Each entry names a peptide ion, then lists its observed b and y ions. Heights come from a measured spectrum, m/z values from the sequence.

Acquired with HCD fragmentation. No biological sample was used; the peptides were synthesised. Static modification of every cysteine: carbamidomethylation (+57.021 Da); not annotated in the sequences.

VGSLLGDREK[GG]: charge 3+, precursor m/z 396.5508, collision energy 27
157.10 18 b2
244.13 10 b3
261.16 3 y1
331.17 10 y4^2
357.21 4 b4
359.68 3 y5^2
416.22 15 y6^2
472.76 3 y7^2
516.28 10 y8^2
544.79 2 y9^2
546.30 6 y3
661.33 55 y4
718.35 100 y5
831.43 55 y6
944.52 3 y7

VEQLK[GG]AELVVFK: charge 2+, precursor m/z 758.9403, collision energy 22
147.11 23 y1
229.12 21 b2
294.18 61 y2
357.18 58 b3
393.25 46 y3
470.26 24 b4
492.32 18 y4
580.86 15 y9^2
605.40 26 y5
612.35 11 b10^2
644.88 100 y10^2
709.41 30 y11^2
712.40 55 b5
734.44 34 y6
783.44 21 b6
805.48 96 y7
912.48 13 b7
1025.56 20 b8
1047.62 76 y8
1124.63 56 b9
1160.70 48 y9
1223.70 40 b10
1288.76 15 y10
1370.77 18 b11

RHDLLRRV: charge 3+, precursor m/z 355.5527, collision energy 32
118.09 3 y1
147.59 15 b2^2
205.10 30 b3^2
261.64 3 b4^2
272.19 3 y4^2
274.19 10 y2
294.17 17 b2
318.18 2 b5^2
328.73 75 y5^2
386.25 11 y6^2
396.24 15 b6^2
409.19 100 b3
454.77 26 y7^2
522.28 13 b4
635.36 5 b5

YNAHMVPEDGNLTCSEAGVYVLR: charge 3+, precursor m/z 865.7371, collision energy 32
175.12 31 y1
288.20 12 y2
486.21 12 b4
550.33 29 y4
614.76 6 b11^2
617.25 45 b5
649.40 8 y5
671.30 15 b12^2
706.42 61 y6
716.32 100 b6
777.46 62 y7
906.50 33 y8
940.45 7 y17^2
942.41 6 b8
993.54 61 y9
1057.44 7 b9
1114.46 8 b10
1153.57 69 y10
1228.51 23 b11
1254.61 62 y11

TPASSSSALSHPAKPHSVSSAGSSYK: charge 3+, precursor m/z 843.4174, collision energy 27
147.11 11 y1
199.11 40 b2
270.14 35 b3
310.18 11 y2
357.18 27 b4
513.75 11 b11^2
597.79 13 b13^2
603.79 42 y12^2
661.84 35 b14^2
689.31 16 b8
751.88 100 y15^2
778.89 18 b16^2
786.36 26 y8
802.39 15 b9
820.41 24 y16^2
863.93 61 y17^2
920.47 31 y18^2
955.99 31 y19^2
972.46 29 y10
999.51 44 y20^2
1026.49 31 b11
1043.02 71 y21^2
1086.54 61 y22^2
1130.05 74 y23^2
1165.57 95 y24^2
1206.57 56 y12
1322.67 21 b14

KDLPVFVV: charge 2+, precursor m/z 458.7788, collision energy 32
118.09 38 y1
217.15 26 y2
244.13 7 b2
357.21 20 b3
454.27 8 b4
553.33 62 b5
700.40 100 b6
799.47 16 b7